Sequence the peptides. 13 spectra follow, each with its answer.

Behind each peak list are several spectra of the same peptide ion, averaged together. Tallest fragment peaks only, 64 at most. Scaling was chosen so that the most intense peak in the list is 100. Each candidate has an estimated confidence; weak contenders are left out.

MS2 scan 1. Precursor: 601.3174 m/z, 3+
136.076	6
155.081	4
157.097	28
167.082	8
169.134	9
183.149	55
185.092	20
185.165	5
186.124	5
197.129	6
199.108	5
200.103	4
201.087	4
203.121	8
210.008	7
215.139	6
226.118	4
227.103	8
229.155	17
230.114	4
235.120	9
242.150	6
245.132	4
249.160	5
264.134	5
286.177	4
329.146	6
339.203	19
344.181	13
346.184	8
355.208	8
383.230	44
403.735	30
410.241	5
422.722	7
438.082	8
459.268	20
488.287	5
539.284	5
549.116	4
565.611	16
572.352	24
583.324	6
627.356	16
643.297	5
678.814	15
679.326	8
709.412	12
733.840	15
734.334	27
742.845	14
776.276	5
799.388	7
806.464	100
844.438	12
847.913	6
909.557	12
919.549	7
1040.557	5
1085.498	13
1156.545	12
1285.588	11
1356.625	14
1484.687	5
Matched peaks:
| m/z | ion |
|---|---|
| 806.464 | y7+ |
| 403.735 | y7++ |
| 157.097 | a2+ |
| 572.352 | y5+ |
| 459.268 | y4+ |
| 185.092 | b2+ |
| 339.203 | int. PIQ |
| 709.412 | y6+ |
| 844.438 | y15-NH3++ |
| 355.208 | y6++ |
| 346.184 | y3+ |
| 167.082 | b2-H2O+ |
| 919.549 | y8+ |
| 329.146 | int. QAE |
| 264.134 | b3-H2O+ |
| 410.241 | int. PIQA |
| 539.284 | int. PIQAE |
Best match: PSPIQAEC[+57.0215]IPHLLNGR - 90%
Modified residues: carbamidomethylation on C8
Monoisotopic mass: 1800.9305 Da
Intensity explained: 40%
Source protein: ATP-dependent RNA helicase DeaD (deaD, P0A9P6)
Position in protein: 29-44

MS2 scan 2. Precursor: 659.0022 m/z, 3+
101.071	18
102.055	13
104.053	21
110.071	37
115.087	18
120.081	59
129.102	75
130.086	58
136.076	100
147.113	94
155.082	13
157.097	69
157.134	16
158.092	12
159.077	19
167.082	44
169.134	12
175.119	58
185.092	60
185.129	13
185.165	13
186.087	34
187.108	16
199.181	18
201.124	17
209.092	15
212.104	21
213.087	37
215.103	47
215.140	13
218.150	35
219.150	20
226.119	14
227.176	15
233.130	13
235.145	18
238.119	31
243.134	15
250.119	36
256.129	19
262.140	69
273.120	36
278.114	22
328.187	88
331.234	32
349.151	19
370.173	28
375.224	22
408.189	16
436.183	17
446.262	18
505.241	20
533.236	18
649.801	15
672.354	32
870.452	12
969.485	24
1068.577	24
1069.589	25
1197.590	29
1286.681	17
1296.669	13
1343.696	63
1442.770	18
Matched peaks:
| m/z | ion |
|---|---|
| 136.076 | imm Y |
| 147.113 | y1+ |
| 129.102 | y1-H2O+ |
| 262.140 | y2+ |
| 157.097 | a2+ |
| 1343.696 | y12+ |
| 185.092 | b2+ |
| 120.081 | imm F |
| 130.086 | y1-NH3+ |
| 167.082 | b2-H2O+ |
| 273.120 | int. SAN |
| 250.119 | int. NY-CO |
| 186.087 | int. AN |
| 672.354 | y12++ |
| 238.119 | b3-H2O+ |
| 370.173 | b4+ |
| 278.114 | int. NY |
| 375.224 | y3+ |
| 505.241 | a5+ |
| 256.129 | b3+ |
| 159.077 | int. SA |
| 349.151 | int. ANY |
| 446.262 | y4+ |
| 1442.770 | y13+ |
| 533.236 | b5+ |
| 1286.681 | y11+ |
| 436.183 | int. SANY |
| 157.134 | int. AL-CO |
| 185.129 | int. AL |
| 155.082 | int. GP |
| 102.055 | imm E |
| 158.092 | int. AN-CO |
Best match: PSANYVGPEDRPFVALDK - 99%
Modified residues: none
Monoisotopic mass: 1973.9847 Da
Intensity explained: 60%
Source protein: 2-methylcitrate synthase (prpC, P31660)
Position in protein: 370-387

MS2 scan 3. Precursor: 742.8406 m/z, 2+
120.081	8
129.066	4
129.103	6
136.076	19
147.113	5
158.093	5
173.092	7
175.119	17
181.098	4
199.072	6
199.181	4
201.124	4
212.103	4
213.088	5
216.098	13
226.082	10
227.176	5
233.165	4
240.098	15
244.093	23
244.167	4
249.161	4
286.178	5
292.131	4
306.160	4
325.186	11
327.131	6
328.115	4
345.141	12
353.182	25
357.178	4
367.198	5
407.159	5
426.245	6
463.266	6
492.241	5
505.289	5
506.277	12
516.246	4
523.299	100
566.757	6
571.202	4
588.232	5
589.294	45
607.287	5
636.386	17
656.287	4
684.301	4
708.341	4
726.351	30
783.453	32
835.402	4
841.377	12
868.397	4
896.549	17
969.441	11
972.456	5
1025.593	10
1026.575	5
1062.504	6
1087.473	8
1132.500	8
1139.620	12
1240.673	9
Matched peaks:
| m/z | ion |
|---|---|
| 589.294 | y4+ |
| 726.351 | y5+ |
| 353.182 | b3+ |
| 136.076 | imm Y |
| 175.119 | y1+ |
| 240.098 | b2+ |
| 841.377 | y6+ |
| 969.441 | y7+ |
| 325.186 | a3+ |
| 1132.500 | y8+ |
| 566.757 | y8++ |
| 407.159 | int. YQD |
| 158.093 | y1-NH3+ |
| 492.241 | y3+ |
| 212.103 | a2+ |
| 516.246 | b4+ |
| 306.160 | y2+ |
Best match: Q[-17.0265]QLYQDHPWMR - 99%
Modified residues: cyclisation to pyroglutamate on Q1
Monoisotopic mass: 1483.6667 Da
Intensity explained: 34%
Source protein: Respiratory nitrate reductase 2 alpha chain (narZ, P19319)
Position in protein: 1042-1052

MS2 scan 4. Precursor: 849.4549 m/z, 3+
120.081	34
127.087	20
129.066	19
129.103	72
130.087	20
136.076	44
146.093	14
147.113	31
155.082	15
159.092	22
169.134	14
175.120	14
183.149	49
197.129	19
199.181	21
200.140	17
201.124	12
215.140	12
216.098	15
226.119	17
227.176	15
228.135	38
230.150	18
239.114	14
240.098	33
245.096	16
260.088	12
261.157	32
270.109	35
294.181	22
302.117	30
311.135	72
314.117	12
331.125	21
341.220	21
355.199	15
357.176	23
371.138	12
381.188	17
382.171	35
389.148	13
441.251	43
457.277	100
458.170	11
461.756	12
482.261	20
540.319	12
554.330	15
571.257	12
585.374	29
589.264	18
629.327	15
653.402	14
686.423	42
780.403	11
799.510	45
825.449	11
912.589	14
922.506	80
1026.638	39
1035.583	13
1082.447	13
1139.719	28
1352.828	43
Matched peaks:
| m/z | ion |
|---|---|
| 922.506 | y8+ |
| 129.103 | y1-H2O+ |
| 311.135 | b3-NH3+ |
| 441.251 | y3+ |
| 382.171 | b4-NH3+ |
| 270.109 | int. PGD |
| 120.081 | imm F |
| 240.098 | b2-NH3+ |
| 147.113 | y1+ |
| 357.176 | int. QID |
| 294.181 | y2+ |
| 482.261 | int. PGDLV |
| 130.087 | y1-NH3+ |
| 381.188 | b4-H2O+ |
| 629.327 | int. PGDLVF |
| 239.114 | b2-H2O+ |
| 653.402 | y5+ |
| 1035.583 | y9+ |
| 540.319 | y4+ |
| 461.756 | y8++ |
| 780.403 | b8-H2O+ |
| 825.449 | y7+ |
Best match: QQAAIGTQIDKDELLPGDLVFFK - 90%
Modified residues: none
Monoisotopic mass: 2545.3428 Da
Intensity explained: 39%

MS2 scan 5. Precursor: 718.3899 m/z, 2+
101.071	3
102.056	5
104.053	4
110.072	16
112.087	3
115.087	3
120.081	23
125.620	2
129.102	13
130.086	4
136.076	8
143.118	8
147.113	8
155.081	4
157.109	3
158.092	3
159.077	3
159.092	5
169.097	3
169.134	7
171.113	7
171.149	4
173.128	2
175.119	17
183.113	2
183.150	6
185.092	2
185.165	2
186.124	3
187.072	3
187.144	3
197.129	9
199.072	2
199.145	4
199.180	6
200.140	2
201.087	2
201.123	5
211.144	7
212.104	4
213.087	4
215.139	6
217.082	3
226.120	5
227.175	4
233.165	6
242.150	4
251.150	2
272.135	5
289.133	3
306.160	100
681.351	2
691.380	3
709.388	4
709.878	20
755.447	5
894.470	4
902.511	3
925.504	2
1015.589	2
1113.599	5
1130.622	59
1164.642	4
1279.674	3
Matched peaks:
| m/z | ion |
|---|---|
| 306.160 | y2+ |
| 1130.622 | b10+ |
| 120.081 | imm F |
| 709.878 | prec-NH3++ |
| 175.119 | y1+ |
| 143.118 | int. LG-CO |
| 171.113 | int. LG |
| 199.180 | int. LI-CO |
| 755.447 | b7+ |
| 1113.599 | b10-NH3+ |
| 201.123 | int. SL |
| 272.135 | b2+ |
| 709.388 | prec-H2O++ |
| 227.175 | int. LI |
| 104.053 | imm M |
| 1164.642 | y10+ |
| 902.511 | b8+ |
| 289.133 | y2-NH3+ |
| 158.092 | y1-NH3+ |
| 112.087 | imm R-NH3 |
| 1279.674 | y11+ |
| 157.109 | y1-H2O+ |
| 173.128 | int. SL-CO |
| 183.113 | int. SL-H2O |
| 1015.589 | b9+ |
Best match: RDLGSLIFIDMR - 99%
Modified residues: none
Monoisotopic mass: 1434.7653 Da
Intensity explained: 63%
Source protein: Aspartate--tRNA ligase (aspS, P21889)
Position in protein: 28-39

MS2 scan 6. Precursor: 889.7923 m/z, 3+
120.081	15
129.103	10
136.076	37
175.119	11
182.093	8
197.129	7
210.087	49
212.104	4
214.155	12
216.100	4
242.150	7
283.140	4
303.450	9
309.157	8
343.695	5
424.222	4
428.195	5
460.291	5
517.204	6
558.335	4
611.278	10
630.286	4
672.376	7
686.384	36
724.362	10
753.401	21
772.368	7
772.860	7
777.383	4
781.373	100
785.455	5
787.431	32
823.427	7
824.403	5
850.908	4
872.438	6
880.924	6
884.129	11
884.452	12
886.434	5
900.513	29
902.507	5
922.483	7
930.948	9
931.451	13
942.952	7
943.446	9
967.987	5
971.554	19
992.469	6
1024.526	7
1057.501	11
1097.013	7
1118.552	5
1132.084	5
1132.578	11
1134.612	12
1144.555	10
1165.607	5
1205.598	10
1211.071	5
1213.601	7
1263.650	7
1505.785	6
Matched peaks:
| m/z | ion |
|---|---|
| 136.076 | imm Y |
| 753.401 | y14++ |
| 214.155 | a2+ |
| 884.452 | prec-NH3+++ isotope |
| 884.129 | prec-NH3+++ |
| 175.119 | y1+ |
| 1132.578 | y21++ isotope |
| 611.278 | y5+ |
| 724.362 | y6+ |
| 1144.555 | b10-H2O+ |
| 922.483 | y8+ |
| 823.427 | y7+ |
| 1213.601 | y22++ |
| 242.150 | b2+ |
| 1024.526 | y19++ |
| 1505.785 | y14+ |
| 1165.607 | y11+ |
| 967.987 | y18++ |
| 1132.084 | y21++ |
Best match: QLYSQLSNLDPKDGSVVVLGYTDR - 90%
Modified residues: none
Monoisotopic mass: 2666.3552 Da
Intensity explained: 28%
Source protein: Outer membrane protein A (ompA, P0A910)
Position in protein: 240-263

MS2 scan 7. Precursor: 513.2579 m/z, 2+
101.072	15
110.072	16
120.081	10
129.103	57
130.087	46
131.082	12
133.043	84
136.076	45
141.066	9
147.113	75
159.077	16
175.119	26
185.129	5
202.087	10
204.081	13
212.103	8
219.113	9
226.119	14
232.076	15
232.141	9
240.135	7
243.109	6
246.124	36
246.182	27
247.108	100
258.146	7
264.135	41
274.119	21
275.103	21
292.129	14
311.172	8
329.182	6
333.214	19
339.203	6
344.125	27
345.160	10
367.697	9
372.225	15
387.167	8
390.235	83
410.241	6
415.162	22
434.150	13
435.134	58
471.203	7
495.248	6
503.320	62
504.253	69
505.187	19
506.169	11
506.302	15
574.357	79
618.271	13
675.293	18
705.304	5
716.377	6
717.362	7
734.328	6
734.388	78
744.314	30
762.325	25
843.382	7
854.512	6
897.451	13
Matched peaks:
| m/z | ion |
|---|---|
| 133.043 | imm C(cam) |
| 390.235 | y4+ |
| 574.357 | y6+ |
| 734.388 | y7+ |
| 147.113 | y1+ |
| 504.253 | prec-H2O++ |
| 503.320 | y5+ |
| 435.134 | b3-NH3+ |
| 129.103 | y1-H2O+ |
| 130.087 | y1-NH3+ |
| 136.076 | imm Y |
| 264.135 | a2+ |
| 246.182 | y2+ |
| 762.325 | b7-H2O+ |
| 274.119 | b2-H2O+ |
| 275.103 | b2-NH3+ |
| 505.187 | b4-H2O+ |
| 333.214 | y3+ |
| 675.293 | b6-H2O+ |
| 232.076 | int. C[+57.0215]A |
| 372.225 | y4-H2O+ |
| 101.072 | a1+ |
| 292.129 | b2+ |
| 618.271 | b5-H2O+ |
| 204.081 | int. C[+57.0215]A-CO |
| 897.451 | y8+ |
| 434.150 | b3-H2O+ |
| 506.169 | b4-NH3+ |
| 345.160 | int. C[+57.0215]AL |
| 367.697 | y7++ |
| 240.135 | int. LGS-H2O |
| 717.362 | y7-NH3+ |
| 258.146 | int. LGS |
| 329.182 | int. ALGS |
| 716.377 | y7-H2O+ |
| 185.129 | int. AL |
Best match: QYC[+57.0215]ALGSVK - 99%
Modified residues: carbamidomethylation on C3
Monoisotopic mass: 1024.5012 Da
Intensity explained: 72%

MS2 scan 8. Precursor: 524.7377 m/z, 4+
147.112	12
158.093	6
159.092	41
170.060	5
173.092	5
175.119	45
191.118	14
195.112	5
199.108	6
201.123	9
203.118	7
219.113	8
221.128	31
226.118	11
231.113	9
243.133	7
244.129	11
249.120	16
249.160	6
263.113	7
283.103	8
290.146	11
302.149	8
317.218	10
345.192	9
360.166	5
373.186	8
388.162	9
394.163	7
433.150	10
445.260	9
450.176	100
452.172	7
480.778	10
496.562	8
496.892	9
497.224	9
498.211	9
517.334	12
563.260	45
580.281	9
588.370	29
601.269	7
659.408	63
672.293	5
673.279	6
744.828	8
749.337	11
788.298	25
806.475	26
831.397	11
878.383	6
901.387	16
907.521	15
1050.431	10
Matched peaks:
| m/z | ion |
|---|---|
| 450.176 | y3+ |
| 563.260 | y4+ |
| 175.119 | y1+ |
| 159.092 | imm W |
| 788.298 | b7-NH3+ |
| 901.387 | b8-NH3+ |
| 749.337 | y5+ |
| 290.146 | y2+ |
| 1050.431 | y8+ |
| 433.150 | y3-NH3+ |
| 388.162 | b4-H2O+ |
| 263.113 | b5-H2O++ |
| 394.163 | b7-H2O++ |
| 601.269 | b11-NH3++ |
| 673.279 | b6-NH3+ |
| 878.383 | y6+ |
| 158.093 | a2+ |
| 672.293 | b6-H2O+ |
Best match: QGGYHFDLKGDEWIC[+57.0215]DR - 99%
Modified residues: carbamidomethylation on C15
Monoisotopic mass: 2094.9218 Da
Intensity explained: 45%
Source protein: Iron-sulfur cluster assembly protein CyaY (cyaY, P27838)
Position in protein: 66-82

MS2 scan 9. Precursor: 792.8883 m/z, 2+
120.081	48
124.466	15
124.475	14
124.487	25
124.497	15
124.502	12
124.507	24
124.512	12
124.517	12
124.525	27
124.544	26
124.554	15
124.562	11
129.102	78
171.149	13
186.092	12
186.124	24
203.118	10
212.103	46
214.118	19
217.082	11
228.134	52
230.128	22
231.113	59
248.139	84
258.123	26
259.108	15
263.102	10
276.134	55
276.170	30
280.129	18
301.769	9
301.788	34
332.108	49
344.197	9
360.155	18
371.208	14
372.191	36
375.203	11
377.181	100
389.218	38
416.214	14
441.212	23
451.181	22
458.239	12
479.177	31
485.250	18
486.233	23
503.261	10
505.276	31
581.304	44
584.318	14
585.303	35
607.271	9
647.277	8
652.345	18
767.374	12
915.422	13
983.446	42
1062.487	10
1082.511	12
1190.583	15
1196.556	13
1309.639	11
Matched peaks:
| m/z | ion |
|---|---|
| 377.181 | y3+ |
| 248.139 | a2+ |
| 276.134 | b2+ |
| 228.134 | int. LN |
| 332.108 | int. SED |
| 120.081 | imm F |
| 212.103 | int. PN |
| 983.446 | y8+ |
| 389.218 | b3+ |
| 372.191 | b3-NH3+ |
| 585.303 | b5-NH3+ |
| 479.177 | int. SEDF |
| 505.276 | y4+ |
| 276.170 | int. FK |
| 258.123 | b2-H2O+ |
| 186.124 | int. NV-CO |
| 486.233 | b4-NH3+ |
| 214.118 | int. NV |
| 652.345 | y5+ |
| 280.129 | y2+ |
| 360.155 | y3-NH3+ |
| 485.250 | b4-H2O+ |
| 1190.583 | b10-H2O+ |
| 259.108 | b2-NH3+ |
| 371.208 | b3-H2O+ |
| 584.318 | b5-H2O+ |
| 1196.556 | y10+ |
| 915.422 | b8-H2O+ |
| 1082.511 | y9+ |
| 767.374 | y6+ |
| 1309.639 | y11+ |
| 375.203 | int. FLN |
| 217.082 | int. SE |
| 503.261 | b4+ |
| 263.102 | y2-NH3+ |
| 1062.487 | b9-H2O+ |
Best match: QFLNVSEDFKPNF - 99%
Modified residues: none
Monoisotopic mass: 1583.7620 Da
Intensity explained: 63%
Source protein: Protein TraF (traF, P14497)
Position in protein: 235-247

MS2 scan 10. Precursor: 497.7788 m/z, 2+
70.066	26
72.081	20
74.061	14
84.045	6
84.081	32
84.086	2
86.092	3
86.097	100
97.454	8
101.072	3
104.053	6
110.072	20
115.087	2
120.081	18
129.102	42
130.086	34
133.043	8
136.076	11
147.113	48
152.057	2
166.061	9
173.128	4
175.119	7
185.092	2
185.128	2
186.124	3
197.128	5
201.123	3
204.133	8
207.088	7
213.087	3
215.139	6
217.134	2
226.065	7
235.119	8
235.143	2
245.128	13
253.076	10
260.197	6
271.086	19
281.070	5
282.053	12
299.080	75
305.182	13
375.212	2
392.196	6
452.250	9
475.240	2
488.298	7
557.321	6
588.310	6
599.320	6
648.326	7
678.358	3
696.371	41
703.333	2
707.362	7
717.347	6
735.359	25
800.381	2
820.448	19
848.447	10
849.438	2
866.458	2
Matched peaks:
| m/z | ion |
|---|---|
| 86.097 | imm L/I |
| 147.113 | y1+ |
| 129.102 | y1-H2O+ |
| 130.086 | y1-NH3+ |
| 84.081 | imm K-NH3 |
| 735.359 | b6+ |
| 820.448 | y7-H2O+ |
| 120.081 | imm F |
| 245.128 | y4-H2O++ |
| 848.447 | b7+ |
| 133.043 | imm C(cam) |
| 648.326 | b5+ |
| 488.298 | b4+ |
| 707.362 | a6+ |
| 260.197 | y2+ |
| 717.347 | b6-H2O+ |
| 849.438 | b7+ isotope |
| 375.212 | b3+ |
Best match: RAFIC[+57.0215]SIK - 99%
Modified residues: carbamidomethylation on C5
Monoisotopic mass: 993.5430 Da
Intensity explained: 48%
Source protein: Protein SseB (sseB, P0AFZ1)
Position in protein: 170-177

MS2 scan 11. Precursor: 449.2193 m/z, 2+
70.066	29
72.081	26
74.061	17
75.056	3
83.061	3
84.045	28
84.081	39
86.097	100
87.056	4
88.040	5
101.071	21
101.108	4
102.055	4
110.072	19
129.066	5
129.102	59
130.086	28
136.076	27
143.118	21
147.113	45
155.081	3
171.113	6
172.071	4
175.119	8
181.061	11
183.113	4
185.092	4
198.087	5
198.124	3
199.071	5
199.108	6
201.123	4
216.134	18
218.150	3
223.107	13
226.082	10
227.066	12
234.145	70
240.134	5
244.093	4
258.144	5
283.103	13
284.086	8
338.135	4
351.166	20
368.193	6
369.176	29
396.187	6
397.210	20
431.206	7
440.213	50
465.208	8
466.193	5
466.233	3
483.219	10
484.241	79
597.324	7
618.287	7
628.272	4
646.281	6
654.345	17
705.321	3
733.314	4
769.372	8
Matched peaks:
| m/z | ion |
|---|---|
| 86.097 | imm L/I |
| 484.241 | y4+ |
| 234.145 | y2+ |
| 129.102 | y1-H2O+ |
| 440.213 | prec-H2O++ |
| 147.113 | y1+ |
| 84.081 | imm K-NH3 |
| 84.045 | imm Q-NH3 |
| 130.086 | y1-NH3+ |
| 136.076 | imm Y |
| 101.071 | a1+ |
| 143.118 | int. GI-CO |
| 397.210 | y3+ |
| 216.134 | y2-H2O+ |
| 654.345 | y6+ |
| 283.103 | b3-H2O+ |
| 227.066 | b2-NH3+ |
| 226.082 | b2-H2O+ |
| 483.219 | b5-H2O+ |
| 769.372 | y7+ |
| 284.086 | b3-NH3+ |
| 597.324 | y5+ |
| 396.187 | b4-H2O+ |
| 646.281 | b6-H2O+ |
| 171.113 | int. GI |
| 258.144 | int. GIS |
| 240.134 | int. GIS-H2O |
| 101.108 | imm K |
| 338.135 | int. SYS |
| 733.314 | b7-H2O+ |
| 201.123 | int. IS |
| 244.093 | b2+ |
| 183.113 | int. IS-H2O |
| 466.233 | y4-H2O+ |
Best match: QN[+0.9840]GISYSK - 99%
Modified residues: deamidation on N2
Monoisotopic mass: 896.4240 Da
Intensity explained: 74%
Source protein: Large ribosomal subunit protein bL20 (rplT, P0A7L3)
Position in protein: 71-78

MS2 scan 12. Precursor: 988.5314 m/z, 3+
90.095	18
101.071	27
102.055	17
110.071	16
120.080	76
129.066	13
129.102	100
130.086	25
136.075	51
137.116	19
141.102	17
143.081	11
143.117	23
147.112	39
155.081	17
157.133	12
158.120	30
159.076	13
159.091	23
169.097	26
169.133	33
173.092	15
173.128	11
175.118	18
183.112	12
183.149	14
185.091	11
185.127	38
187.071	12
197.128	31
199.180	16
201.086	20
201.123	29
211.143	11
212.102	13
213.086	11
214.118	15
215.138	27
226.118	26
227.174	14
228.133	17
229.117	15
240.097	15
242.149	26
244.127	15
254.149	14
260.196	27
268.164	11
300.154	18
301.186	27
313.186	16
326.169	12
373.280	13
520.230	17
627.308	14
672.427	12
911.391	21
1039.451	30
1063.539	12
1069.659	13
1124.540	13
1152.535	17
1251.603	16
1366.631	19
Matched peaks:
| m/z | ion |
|---|---|
| 129.102 | y1-H2O+ |
| 147.112 | y1+ |
| 1039.451 | b9+ |
| 260.196 | y2+ |
| 101.071 | imm Q |
| 130.086 | y1-NH3+ |
| 911.391 | b8+ |
| 1366.631 | b12+ |
| 300.154 | int. GLE |
| 1152.535 | b10+ |
| 102.055 | imm E |
| 520.230 | b9++ |
| 1251.603 | b11+ |
| 240.097 | b2+ |
| 212.102 | a2+ |
| 1069.659 | y10+ |
| 1124.540 | a10+ |
| 373.280 | y3+ |
| 672.427 | y6+ |
Best match: Q[-17.0265]QSNDRAQQIVDATDKLAVNIGLEILK - 90%
Modified residues: cyclisation to pyroglutamate on Q1
Monoisotopic mass: 2962.5724 Da
Intensity explained: 33%
Source protein: Transaldolase B (talB, P0A870)
Position in protein: 61-87

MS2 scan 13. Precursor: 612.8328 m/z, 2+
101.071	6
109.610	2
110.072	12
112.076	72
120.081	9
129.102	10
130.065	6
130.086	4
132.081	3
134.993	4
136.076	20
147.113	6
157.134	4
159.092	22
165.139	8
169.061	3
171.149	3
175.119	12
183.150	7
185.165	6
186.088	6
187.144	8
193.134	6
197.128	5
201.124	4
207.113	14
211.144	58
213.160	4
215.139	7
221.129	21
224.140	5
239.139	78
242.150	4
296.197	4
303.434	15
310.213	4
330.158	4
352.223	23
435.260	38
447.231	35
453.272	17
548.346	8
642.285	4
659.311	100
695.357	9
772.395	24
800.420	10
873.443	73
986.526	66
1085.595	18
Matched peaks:
| m/z | ion |
|---|---|
| 659.311 | y6+ |
| 239.139 | b2+ |
| 873.443 | y8+ |
| 112.076 | a1+ |
| 986.526 | y9+ |
| 211.144 | a2+ |
| 435.260 | b4-H2O+ |
| 447.231 | y4+ |
| 772.395 | y7+ |
| 352.223 | b3+ |
| 221.129 | b2-H2O+ |
| 1085.595 | y10+ |
| 453.272 | b4+ |
| 175.119 | y1+ |
| 548.346 | b5-H2O+ |
| 187.144 | int. IT-CO |
| 215.139 | int. IT |
| 101.071 | imm Q |
| 185.165 | int. VI-CO |
| 197.128 | int. IT-H2O |
| 330.158 | y6++ |
| 642.285 | y6-NH3+ |
| 213.160 | int. VI |
Best match: [+42.0106]-PVITLPDGSQR - 99%
Modified residues: acetylation on the N-terminus
Monoisotopic mass: 1223.6510 Da
Intensity explained: 77%
Source protein: Threonine--tRNA ligase (thrS, P0A8M3)
Position in protein: 2-12

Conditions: The sample was prepared from Escherichia coli. Fragmentation method: HCD.